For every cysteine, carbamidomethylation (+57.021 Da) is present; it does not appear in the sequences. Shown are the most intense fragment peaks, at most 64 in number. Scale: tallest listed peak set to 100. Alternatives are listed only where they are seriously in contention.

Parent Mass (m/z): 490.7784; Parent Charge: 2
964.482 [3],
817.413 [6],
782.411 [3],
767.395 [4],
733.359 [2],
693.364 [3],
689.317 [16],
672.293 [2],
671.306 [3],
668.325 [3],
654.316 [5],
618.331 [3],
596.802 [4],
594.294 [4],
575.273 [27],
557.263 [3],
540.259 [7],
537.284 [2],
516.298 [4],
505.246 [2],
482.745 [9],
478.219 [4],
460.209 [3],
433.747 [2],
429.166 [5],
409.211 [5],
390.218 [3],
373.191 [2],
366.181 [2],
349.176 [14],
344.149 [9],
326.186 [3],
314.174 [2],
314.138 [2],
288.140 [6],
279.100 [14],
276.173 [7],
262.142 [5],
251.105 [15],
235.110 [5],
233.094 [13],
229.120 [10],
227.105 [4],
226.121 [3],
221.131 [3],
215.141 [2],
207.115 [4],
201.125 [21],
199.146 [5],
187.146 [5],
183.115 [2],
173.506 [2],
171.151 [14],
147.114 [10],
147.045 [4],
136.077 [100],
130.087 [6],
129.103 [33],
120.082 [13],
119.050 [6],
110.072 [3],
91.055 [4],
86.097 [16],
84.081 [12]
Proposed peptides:
  VVKNYETK	80%
  something else	20%
Precursor neutral mass: 979.542 Da
Fragment annotation:
ion	m/z
imm(K-NH3)	84.081
y1-H2O	129.103
y1-NH3	130.087
imm(Y)	136.077
y1	147.114
a2	171.151
b2	199.146
b7-NH3++	409.211
y5	654.316
y6	782.411
b7-NH3	817.413

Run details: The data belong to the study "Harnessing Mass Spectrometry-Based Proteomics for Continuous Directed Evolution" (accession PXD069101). Sample source (organism): Saccharomyces cerevisiae. Yeast OrthoRep populations carrying the Arabidopsis methionine synthases AtMS1 or AtMS2 were continuously evolved under rising selenomethionine in methionine-free medium. Label-free untargeted proteomics compared evolved with unevolved (starter) populations of each enzyme to assess target enzyme abundance and host methionine metabolic adaptation. Recorded for this sample: method: nano C18 LC, Orbitrap Fusion DDA, label-free. Digestion: trypsin. Fragmentation method: HCD.